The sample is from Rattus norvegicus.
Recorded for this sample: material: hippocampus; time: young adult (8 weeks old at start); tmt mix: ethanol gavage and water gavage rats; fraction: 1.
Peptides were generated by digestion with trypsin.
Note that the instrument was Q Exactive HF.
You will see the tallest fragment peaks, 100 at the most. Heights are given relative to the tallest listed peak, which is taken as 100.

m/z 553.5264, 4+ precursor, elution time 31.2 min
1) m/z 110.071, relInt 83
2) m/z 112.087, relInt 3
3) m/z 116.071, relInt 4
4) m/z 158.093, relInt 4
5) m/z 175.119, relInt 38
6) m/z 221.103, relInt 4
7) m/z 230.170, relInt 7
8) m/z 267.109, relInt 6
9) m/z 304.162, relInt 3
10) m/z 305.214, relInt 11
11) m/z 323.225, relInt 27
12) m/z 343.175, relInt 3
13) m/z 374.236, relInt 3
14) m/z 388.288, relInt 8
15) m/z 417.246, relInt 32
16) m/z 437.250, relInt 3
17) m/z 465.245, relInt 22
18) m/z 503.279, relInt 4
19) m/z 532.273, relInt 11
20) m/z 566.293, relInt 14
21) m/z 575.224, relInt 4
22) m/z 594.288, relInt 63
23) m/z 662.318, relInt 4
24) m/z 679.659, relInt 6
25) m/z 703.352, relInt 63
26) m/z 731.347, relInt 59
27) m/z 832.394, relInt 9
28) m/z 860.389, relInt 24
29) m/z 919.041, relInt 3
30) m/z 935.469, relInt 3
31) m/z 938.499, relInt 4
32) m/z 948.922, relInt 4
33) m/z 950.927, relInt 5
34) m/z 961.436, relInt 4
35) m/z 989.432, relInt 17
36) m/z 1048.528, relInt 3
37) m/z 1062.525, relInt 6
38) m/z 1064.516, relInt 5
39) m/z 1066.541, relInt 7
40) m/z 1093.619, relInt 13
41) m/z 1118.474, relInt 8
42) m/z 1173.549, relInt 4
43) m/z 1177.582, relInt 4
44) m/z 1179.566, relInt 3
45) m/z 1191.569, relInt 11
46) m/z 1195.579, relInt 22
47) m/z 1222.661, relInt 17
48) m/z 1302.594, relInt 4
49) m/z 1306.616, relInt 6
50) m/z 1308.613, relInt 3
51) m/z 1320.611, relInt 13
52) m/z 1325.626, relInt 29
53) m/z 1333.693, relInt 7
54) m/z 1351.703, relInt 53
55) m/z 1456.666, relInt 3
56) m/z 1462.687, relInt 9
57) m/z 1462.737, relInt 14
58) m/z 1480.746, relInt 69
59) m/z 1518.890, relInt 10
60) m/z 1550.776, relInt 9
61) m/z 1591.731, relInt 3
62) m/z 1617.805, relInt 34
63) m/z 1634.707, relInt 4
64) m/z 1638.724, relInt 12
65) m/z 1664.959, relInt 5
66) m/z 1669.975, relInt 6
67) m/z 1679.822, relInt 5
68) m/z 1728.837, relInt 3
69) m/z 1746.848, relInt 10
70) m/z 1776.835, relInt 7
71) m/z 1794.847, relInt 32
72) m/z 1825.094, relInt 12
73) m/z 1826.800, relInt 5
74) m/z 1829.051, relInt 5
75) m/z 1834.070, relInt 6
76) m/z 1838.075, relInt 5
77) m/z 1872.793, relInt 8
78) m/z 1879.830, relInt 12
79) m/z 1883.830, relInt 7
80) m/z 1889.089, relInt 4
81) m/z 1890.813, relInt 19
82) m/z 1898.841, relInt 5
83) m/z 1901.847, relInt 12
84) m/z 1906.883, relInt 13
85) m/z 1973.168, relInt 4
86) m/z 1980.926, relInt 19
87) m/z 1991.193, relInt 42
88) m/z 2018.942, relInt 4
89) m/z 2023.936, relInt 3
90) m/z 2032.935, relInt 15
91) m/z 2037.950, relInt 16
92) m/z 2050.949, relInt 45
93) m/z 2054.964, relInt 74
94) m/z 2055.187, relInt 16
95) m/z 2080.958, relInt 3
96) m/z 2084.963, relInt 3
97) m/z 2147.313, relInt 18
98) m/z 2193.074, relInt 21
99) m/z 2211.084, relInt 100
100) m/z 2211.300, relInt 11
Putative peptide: (+304.21)-C(+57.02)EHEEEK(+304.21)EDLER (very high)
Monoisotopic mass: 2210.0771 Da
Error: -0.3 ppm
Precursor neutral mass: 2210.076 Da
Annotated peaks: Imm-H = 110.071; Imm-R-NH3 = 112.087; y1-NH3+ = 158.093; y1+ = 175.119; internal-EH = 267.109; y2+ = 304.162; whole tag = 305.214; y3+ = 417.246; a1+ = 437.250; b1+ = 465.245; y4+ = 532.273; a2+ = 566.293; b2+ = 594.288; b11+++ = 679.659; a3+ = 703.352; b3+ = 731.347; a4+ = 832.394; b4+ = 860.389; a5+ = 961.436; b5+ = 989.432; y6+ = 1093.619; b6+ = 1118.474; y7+ = 1222.661; y8-H2O+ = 1333.693; y8+ = 1351.703; y9-H2O+ = 1462.737; y9+ = 1480.746; b7+ = 1550.776; y10+ = 1617.805; b8+ = 1679.822; y11-H2O+ = 1728.837; y11+ = 1746.848; b9-H2O+ = 1776.835; b9+ = 1794.847; p+ = 2211.084